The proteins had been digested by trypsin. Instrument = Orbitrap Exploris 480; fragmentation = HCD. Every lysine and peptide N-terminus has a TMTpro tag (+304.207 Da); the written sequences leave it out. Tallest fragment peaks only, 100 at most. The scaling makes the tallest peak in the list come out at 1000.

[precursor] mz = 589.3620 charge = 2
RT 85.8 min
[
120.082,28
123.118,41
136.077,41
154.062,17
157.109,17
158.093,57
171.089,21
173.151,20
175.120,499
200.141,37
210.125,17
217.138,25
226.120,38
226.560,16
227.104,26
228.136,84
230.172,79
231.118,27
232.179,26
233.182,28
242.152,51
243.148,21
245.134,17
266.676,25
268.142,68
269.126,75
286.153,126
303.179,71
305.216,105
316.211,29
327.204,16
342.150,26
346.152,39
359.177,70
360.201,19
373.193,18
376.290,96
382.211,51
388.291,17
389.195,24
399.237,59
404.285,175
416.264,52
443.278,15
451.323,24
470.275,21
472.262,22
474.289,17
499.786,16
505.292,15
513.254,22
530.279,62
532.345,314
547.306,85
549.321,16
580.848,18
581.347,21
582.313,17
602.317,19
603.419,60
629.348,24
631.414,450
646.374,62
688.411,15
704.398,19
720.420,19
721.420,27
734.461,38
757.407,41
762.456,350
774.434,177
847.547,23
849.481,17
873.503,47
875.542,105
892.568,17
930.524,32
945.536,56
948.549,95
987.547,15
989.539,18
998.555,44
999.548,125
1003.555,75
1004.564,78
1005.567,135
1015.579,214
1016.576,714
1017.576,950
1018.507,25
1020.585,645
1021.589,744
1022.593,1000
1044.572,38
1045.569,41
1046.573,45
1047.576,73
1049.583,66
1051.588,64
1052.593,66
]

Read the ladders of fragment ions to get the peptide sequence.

For the precursor at m/z 589.3620 in charge state 2+, the neutral mass is 1176.709 Da.

y series from the C-terminal end, starting value H2O + H+ (19.018):
y1 175.120: +156.102 = R
y2 303.179: +128.059 = Q
y3 416.264: +113.085 = L/I
y4 547.306: +131.042 = M
y5 646.374: +99.068 = V
y6 774.434: +128.060 = Q
Between the last y ion and the whole peptide (MH+): 403.28 = V with the terminal +304.21

b ladder as read from the N-terminus, with a proton (1.007) as the base:
b1 404.285: +403.278 = V with the terminal +304.21
b2 532.345: +128.060 = Q
b3 631.414: +99.069 = V
b4 762.456: +131.042 = M
b5 875.542: +113.086 = L/I
Going from the last b ion to the whole peptide (MH+ minus water): 284.16 = a mass that would fit Q + R

The peptide VQVMLQR is the match, with a theoretical mass of 1176.697 Da. The ladders do not distinguish L from I.

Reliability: very high
Peak labels: 175.120 [y(1)], 303.179 [y(2)], 416.264 [y(3)], 547.306 [y(4)], 646.374 [y(5)], 774.434 [y(6)], 404.285 [b(1)], 532.345 [b(2)], 631.414 [b(3)], 762.456 [b(4)], 875.542 [b(5)], 157.109 [y(1)-H2O], 158.093 [y(1)-NH3], 286.153 [y(2)-NH3], 399.237 [y(3)-NH3], 530.279 [y(4)-NH3], 629.348 [y(5)-NH3], 757.407 [y(6)-NH3], 376.290 [a(1)], 603.419 [a(3)], 734.461 [a(4)], 847.547 [a(5)], 580.848 [precursor-NH3 2+], 359.177 [internal QVM], 373.193 [internal MLQ], 472.262 [internal QVML], 305.216 [cleaved tag], 581.347 [precursor-NH3 2+ isotope]